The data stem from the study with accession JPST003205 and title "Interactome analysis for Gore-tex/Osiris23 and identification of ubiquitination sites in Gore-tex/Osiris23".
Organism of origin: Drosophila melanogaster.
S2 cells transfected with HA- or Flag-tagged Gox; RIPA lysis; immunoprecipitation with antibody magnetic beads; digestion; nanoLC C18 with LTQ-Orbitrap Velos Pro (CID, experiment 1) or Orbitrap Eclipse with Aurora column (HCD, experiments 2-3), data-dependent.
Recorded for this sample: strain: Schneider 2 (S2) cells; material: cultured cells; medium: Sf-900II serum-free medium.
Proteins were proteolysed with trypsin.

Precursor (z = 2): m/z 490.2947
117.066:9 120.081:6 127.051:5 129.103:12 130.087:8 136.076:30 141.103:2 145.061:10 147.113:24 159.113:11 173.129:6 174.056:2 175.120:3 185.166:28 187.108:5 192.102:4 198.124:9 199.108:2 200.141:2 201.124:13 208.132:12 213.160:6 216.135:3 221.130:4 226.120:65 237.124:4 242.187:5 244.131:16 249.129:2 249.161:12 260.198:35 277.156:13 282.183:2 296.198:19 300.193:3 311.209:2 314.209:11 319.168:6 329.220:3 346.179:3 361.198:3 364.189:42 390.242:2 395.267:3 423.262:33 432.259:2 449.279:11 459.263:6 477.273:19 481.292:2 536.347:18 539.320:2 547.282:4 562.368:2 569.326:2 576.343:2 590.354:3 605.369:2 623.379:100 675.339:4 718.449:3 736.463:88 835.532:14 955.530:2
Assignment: GSVISLYLK - firm, 99%
Modifications: none | Observed mass: 978.575 Da | Order taken from the database: G1-S2
Interpreted peaks:
| m/z | ion |
|---|---|
| 147.113 | y1 |
| 260.198 | y2 |
| 423.262 | y3 |
| 536.347 | y4 |
| 623.379 | y5 |
| 736.463 | y6 |
| 835.532 | y7 |
| 145.061 | b2 |
| 244.131 | b3 |
| 129.103 | y1-H2O |
| 130.087 | y1-NH3 |
| 242.187 | y2-H2O |
| 605.369 | y5-H2O |
| 718.449 | y6-H2O |
| 127.051 | b2-H2O |
| 226.120 | b3-H2O |
| 539.320 | b6-H2O |
| 117.066 | a2 |
| 216.135 | a3 |
| 481.292 | precursor-H2O++ |
| 159.113 | int(SV-CO) |
| 173.129 | int(IS-CO) |
| 185.166 | int(VI-CO) |
| 187.108 | int(SV) |
| 201.124 | int(IS) |
| 213.160 | int(VI) |
| 249.161 | int(LY-CO) |
| 277.156 | int(LY) |
| 282.183 | int(SVI-H2O) |
| 296.198 | int(ISL-H2O) |
| 300.193 | int(SVI) |
| 314.209 | int(ISL) |
| 346.179 | int(SLY-H2O) |
| 364.189 | int(SLY) |
| 390.242 | int(LYL) |
| 477.273 | int(ISLY) |
| 136.076 | imm Y |